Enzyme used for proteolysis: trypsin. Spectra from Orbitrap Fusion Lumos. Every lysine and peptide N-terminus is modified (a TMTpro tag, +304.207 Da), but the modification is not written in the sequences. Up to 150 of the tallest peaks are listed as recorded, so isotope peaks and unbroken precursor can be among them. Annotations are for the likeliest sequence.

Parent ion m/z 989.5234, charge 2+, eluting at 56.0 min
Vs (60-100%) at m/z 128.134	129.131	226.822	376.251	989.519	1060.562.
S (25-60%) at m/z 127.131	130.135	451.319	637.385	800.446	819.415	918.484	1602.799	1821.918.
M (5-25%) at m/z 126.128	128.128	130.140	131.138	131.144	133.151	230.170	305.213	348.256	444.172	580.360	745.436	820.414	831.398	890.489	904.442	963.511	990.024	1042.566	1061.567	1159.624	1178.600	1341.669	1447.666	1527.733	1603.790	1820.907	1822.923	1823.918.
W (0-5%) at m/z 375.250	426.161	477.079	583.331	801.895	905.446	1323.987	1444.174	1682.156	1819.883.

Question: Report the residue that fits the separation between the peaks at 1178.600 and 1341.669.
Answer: Subtraction gives 163.069, which matches the residue mass of tyrosine (Y) (163.063).

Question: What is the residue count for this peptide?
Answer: Its length is 13 residues.

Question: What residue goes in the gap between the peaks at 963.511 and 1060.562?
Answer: The observed gap, 97.051, agrees with the residue mass of proline (P), 97.053.

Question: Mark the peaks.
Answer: y(1) +K (451.319), y(2) +E (580.360), y(3) +G (637.385), y(4) +Y (800.446), y(5) +Y (963.511), y(6) +P (1060.562), y(7) +V (1159.624), y(12) (1602.799), y(12) 2+ (801.895), b(1) +A (376.251), b(6) (819.415), b(7) +V (918.484), b(9) +PY (1178.600), b(10) +Y (1341.669), b(12) +GE (1527.733), a(1) (348.256), a(7) (890.489), prec 2+ (989.519), int(PSSGD) (444.172), intact tag (305.213), tag reporter (126.128), tag reporter (127.131), tag reporter (128.128), tag reporter (128.134), tag reporter (129.131), tag reporter (130.135), tag reporter (130.140), tag reporter (131.138), tag reporter (131.144), tag reporter (133.151), b(6) M+1 (820.414), prec 2+ M+1 (990.024), y(6) M+1 (1061.567), y(12) M+1 (1603.790)

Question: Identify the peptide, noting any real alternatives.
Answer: APSSGDVPYYGEK, 99%

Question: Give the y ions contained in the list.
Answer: y1, y2, y3, y4, y5, y6, y7 and y12.

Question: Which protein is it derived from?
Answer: Putative secreted nuclease (Bd3507, Q6MHN3), residues 23 to 35.